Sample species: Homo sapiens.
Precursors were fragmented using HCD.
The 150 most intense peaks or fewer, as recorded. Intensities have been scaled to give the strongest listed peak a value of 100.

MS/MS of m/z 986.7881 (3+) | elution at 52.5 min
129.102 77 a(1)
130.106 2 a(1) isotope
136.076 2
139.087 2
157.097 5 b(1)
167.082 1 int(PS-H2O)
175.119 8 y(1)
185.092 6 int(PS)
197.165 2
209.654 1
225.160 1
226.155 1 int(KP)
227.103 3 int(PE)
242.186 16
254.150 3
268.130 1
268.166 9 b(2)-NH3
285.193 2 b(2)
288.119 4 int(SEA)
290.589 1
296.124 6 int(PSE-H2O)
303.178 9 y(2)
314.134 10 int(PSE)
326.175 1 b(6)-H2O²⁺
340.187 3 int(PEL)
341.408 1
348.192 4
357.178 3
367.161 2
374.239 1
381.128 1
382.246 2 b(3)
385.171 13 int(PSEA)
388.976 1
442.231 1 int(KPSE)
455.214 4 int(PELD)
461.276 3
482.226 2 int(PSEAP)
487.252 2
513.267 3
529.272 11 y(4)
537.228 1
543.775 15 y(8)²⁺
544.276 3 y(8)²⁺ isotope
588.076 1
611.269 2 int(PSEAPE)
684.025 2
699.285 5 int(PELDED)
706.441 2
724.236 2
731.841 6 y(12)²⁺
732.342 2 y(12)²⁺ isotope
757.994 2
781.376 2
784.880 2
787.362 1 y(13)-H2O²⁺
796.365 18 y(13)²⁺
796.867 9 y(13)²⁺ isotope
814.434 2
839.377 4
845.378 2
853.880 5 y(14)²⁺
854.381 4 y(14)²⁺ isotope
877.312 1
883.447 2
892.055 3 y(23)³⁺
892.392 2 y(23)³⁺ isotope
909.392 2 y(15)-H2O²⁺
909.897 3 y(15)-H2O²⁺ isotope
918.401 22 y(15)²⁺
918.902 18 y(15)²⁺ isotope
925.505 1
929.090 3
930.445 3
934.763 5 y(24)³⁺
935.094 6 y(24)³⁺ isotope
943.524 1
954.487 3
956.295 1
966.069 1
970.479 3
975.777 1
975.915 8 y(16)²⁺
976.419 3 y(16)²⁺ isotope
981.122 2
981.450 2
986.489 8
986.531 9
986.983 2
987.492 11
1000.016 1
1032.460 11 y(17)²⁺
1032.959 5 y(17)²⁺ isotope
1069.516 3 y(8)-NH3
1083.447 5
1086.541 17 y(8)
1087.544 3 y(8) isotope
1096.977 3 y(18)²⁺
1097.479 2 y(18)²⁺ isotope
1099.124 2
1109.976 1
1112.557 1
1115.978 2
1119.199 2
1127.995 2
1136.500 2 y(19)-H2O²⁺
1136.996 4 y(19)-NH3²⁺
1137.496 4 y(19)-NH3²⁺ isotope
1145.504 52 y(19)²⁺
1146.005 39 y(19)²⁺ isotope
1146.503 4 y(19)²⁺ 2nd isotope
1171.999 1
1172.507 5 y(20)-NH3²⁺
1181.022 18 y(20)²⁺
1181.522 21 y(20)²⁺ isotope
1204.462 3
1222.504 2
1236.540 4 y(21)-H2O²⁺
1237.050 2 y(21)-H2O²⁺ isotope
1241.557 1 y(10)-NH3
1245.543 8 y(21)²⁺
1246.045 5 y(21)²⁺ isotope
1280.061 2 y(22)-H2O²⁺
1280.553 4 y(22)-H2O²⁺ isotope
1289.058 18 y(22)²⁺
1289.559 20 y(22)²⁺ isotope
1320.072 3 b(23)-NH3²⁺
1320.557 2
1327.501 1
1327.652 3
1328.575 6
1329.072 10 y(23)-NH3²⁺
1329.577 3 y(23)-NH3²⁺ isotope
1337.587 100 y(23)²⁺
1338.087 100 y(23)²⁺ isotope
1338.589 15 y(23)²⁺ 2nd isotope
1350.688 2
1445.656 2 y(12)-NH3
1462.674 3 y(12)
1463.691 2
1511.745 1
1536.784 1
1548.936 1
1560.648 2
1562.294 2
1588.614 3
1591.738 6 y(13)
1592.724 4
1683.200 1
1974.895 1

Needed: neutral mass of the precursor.
The calculation (m/z − 1.00728) × 3 returns 2957.342 Da.

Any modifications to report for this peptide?
Yes, carbamylation on the N-terminus.

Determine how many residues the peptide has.
Length: 25 residues.

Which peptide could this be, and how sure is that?
(carb)-LKPSEAPELDEDEGFGDWSQRPEQR (99%)